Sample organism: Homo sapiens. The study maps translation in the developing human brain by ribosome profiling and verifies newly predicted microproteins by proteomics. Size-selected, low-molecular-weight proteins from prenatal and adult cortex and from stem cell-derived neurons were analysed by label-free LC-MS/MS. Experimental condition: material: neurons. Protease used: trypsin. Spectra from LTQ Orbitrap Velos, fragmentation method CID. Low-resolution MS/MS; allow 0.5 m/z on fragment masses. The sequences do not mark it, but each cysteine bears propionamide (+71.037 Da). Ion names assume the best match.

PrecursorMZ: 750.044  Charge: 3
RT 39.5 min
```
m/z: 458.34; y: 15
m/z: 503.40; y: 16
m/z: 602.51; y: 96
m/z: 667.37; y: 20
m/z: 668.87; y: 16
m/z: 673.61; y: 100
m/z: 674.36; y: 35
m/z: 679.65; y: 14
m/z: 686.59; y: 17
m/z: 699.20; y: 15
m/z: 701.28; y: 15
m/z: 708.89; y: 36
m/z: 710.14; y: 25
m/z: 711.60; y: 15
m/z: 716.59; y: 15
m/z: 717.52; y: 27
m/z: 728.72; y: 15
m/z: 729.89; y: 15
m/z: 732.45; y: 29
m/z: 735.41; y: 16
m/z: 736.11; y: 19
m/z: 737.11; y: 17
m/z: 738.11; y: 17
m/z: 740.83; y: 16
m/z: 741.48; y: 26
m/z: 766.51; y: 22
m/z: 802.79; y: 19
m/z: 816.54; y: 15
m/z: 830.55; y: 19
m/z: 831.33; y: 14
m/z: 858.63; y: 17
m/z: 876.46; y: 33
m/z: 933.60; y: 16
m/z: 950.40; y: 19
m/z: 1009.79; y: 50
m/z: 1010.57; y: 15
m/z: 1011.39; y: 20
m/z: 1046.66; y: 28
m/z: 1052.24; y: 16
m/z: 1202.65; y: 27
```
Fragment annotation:
876.46,y7
1202.65,y10 +PTK
708.89,y12++ +TL
766.51,y13++ +N[+0.9840]
830.55,y14++ +K
1009.79,y17++ +TQE
673.61,y17+++
716.59,y18+++ +E
717.52,b6
933.60,b8 +N[+0.9840]T
1046.66,b9 +L
858.63,b15++
Peptide: TETQEKN[+0.9840]TLPTKETIEQEK (highly likely, 85%); else something unlisted (less likely, 15%)
Monoisotopic mass: 2247.1118 Da
Cleavages seen: 9 of 18
Organism: Homo sapiens
Order taken from the database: T3-E5, P10-K12, E13-I15, E16-K19